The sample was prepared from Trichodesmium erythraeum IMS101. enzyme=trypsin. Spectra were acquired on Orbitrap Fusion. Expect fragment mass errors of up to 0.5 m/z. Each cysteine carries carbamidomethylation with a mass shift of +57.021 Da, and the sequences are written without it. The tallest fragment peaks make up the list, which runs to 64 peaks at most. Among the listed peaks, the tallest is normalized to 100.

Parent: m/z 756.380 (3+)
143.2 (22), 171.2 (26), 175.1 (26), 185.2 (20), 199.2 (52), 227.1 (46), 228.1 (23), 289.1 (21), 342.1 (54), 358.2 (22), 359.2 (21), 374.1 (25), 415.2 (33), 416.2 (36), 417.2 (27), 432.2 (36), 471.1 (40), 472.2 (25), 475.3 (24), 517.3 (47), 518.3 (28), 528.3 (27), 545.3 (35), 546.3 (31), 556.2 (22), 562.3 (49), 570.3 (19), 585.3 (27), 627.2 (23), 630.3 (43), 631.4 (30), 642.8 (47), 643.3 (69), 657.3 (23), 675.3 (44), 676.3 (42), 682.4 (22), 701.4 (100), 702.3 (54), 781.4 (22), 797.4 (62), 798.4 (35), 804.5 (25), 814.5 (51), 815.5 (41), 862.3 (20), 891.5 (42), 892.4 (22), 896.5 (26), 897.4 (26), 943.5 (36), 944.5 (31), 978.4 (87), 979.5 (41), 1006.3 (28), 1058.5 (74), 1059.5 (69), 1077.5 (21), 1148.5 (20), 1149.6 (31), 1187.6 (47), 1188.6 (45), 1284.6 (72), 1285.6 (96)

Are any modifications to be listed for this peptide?
Yes, report oxidation on M4.

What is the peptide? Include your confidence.
VVCM[Oxidation]GLGESGIGISSEISSVAAK
ID confidence: almost certain, 99%

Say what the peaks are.
289.1 y3
475.3 y5
562.3 y6
675.3 y7
804.5 y8
891.5 y9
978.4 y10
1148.5 y12
199.2 b2
862.3 b8
1006.3 b10
171.2 a2
892.4 y9 13C
979.5 y10 13C

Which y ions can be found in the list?
y3, y5, y6, y7, y8, y9, y10 and y12.

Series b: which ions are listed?
b2, b8 and b10.